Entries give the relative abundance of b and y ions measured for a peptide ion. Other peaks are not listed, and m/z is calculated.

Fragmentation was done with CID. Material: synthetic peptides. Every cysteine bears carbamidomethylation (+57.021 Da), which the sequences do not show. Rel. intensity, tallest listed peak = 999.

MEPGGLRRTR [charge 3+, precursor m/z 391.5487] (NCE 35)
• 138.587, 1 <y2 2+>
• 175.119, 5 <y1>
• 261.090, 116 <b2>
• 276.167, 5 <y2>
• 294.688, 2 <y4 2+>
• 351.230, 1 <y5 2+>
• 358.143, 3 <b3>
• 371.189, 3 <b7 2+>
• 379.741, 63 <y6 2+>
• 408.252, 15 <y7 2+>
• 415.165, 1 <b4>
• 432.268, 1 <y3>
• 449.240, 4 <b8 2+>
• 456.778, 999 <y8 2+>
• 472.186, 1 <b5>
• 499.764, 2 <b9 2+>
• 521.299, 61 <y9 2+>
• 585.270, 1 <b6>
• 588.369, 1 <y4>
• 701.453, 1 <y5>
• 741.371, 1 <b7>
• 758.474, 1 <y6>
• 897.472, 1 <b8>

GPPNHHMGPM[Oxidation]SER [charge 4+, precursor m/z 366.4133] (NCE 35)
• 155.081, 266 <b2>
• 175.119, 71 <y1>
• 196.100, 39 <y3 2+>
• 214.103, 6 <b6 3+>
• 252.122, 29 <b5 2+>
• 252.134, 29 <b3>
• 276.790, 54 <b8 3+>
• 304.162, 72 <y2>
• 309.141, 74 <b9 3+>
• 318.145, 24 <y5 2+>
• 358.153, 749 <b10 3+>
• 366.177, 13 <b4>
• 386.171, 16 <b7 2+>
• 387.164, 40 <b11 3+>
• 391.194, 642 <y3>
• 404.506, 20 <y10 3+>
• 412.175, 25 <y7 2+>
• 414.682, 64 <b8 2+>
• 430.178, 24 <b12 3+>
• 436.857, 999 <y11 3+>
• 463.208, 94 <b9 2+>
• 469.208, 16 <y12 3+>
• 480.705, 9 <y8 2+>
• 503.236, 15 <b5>
• 536.726, 111 <b10 2+>
• 538.229, 1 <y4>
• 580.242, 4 <b11 2+>
• 635.282, 12 <y5>
• 640.295, 1 <b6>
• 654.782, 9 <y11 2+>
• 692.303, 1 <y6>
• 771.336, 1 <b7>
• 828.357, 1 <b8>

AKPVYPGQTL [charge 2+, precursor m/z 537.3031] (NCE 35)
• 200.139, 170 <b2>
• 233.150, 91 <y2>
• 280.166, 13 <b5 2+>
• 297.192, 12 <b3>
• 357.203, 23 <b7 2+>
• 361.208, 23 <y3>
• 396.261, 224 <b4>
• 418.230, 25 <y4>
• 421.232, 57 <b8 2+>
• 471.756, 944 <b9 2+>
• 501.785, 50 <y9 2+>
• 515.282, 999 <y5>
• 559.324, 526 <b5>
• 656.377, 34 <b6>
• 678.346, 419 <y6>
• 713.398, 34 <b7>
• 777.414, 15 <y7>
• 841.457, 179 <b8>
• 874.467, 711 <y8>
• 942.504, 100 <b9>
• 1002.562, 1 <y9>

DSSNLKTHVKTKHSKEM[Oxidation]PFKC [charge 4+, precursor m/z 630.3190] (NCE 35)
• 179.048, 117 <y1>
• 203.066, 70 <b2>
• 276.136, 82 <y4 2+>
• 290.098, 28 <b3>
• 295.147, 16 <b8 3+>
• 307.143, 149 <y2>
• 319.151, 3 <y7 3+>
• 323.164, 16 <b6 2+>
• 328.170, 8 <b9 3+>
• 348.161, 2 <y8 3+>
• 349.654, 28 <y5 2+>
• 370.868, 13 <b10 3+>
• 393.848, 33 <y9 3+>
• 404.141, 73 <b4>
• 404.551, 73 <b11 3+>
• 414.175, 34 <y6 2+>
• 436.546, 35 <y10 3+>
• 442.217, 287 <b8 2+>
• 447.249, 37 <b12 3+>
• 454.212, 52 <y3>
• 478.222, 218 <y7 2+>
• 491.751, 312 <b9 2+>
• 492.935, 75 <b13 3+>
• 512.927, 173 <y12 3+>
• 517.225, 241 <b5>
• 521.738, 182 <y8 2+>
• 521.946, 182 <b14 3+>
• 545.950, 465 <y13 3+>
• 551.265, 540 <y4>
• 555.799, 314 <b10 2+>
• 590.268, 999 <y9 2+>
• 591.636, 448 <y14 3+>
• 606.323, 482 <b11 2+>
• 607.659, 319 <b16 3+>
• 645.320, 93 <b6>
• 654.315, 113 <y10 2+>
• 656.670, 453 <b17 3+>
• 668.017, 256 <y16 3+>
• 670.370, 615 <b12 2+>
• 689.021, 91 <b18 3+>
• 698.300, 284 <y5>
• 704.839, 744 <y11 2+>
• 738.044, 680 <b19 3+>
• 738.900, 651 <b13 2+>
• 743.726, 343 <y18 3+>
• 746.368, 207 <b7>
• 768.887, 979 <y12 2+>
• 772.737, 841 <y19 3+>
• 818.421, 289 <y13 2+>
• 827.343, 239 <y6>
• 846.463, 287 <b15 2+>
• 883.427, 300 <b8>
• 886.950, 46 <y14 2+>
• 910.984, 47 <b16 2+>
• 937.474, 208 <y15 2+>
• 955.438, 66 <y7>
• 982.495, 226 <b9>
• 984.502, 157 <b17 2+>
• 1001.522, 158 <y16 2+>
• 1042.470, 93 <y8>
• 1058.064, 22 <y17 2+>
• 1106.563, 85 <b19 2+>
• 1110.590, 51 <b10>
• 1158.601, 2 <y19 2+>
• 1170.610, 2 <b20 2+>
• 1179.529, 66 <y9>
• 1202.117, 1 <y20 2+>
• 1211.638, 14 <b11>
• 1307.624, 4 <y10>
• 1339.733, 26 <b12>
• 1408.671, 2 <y11>
• 1476.792, 1 <b13>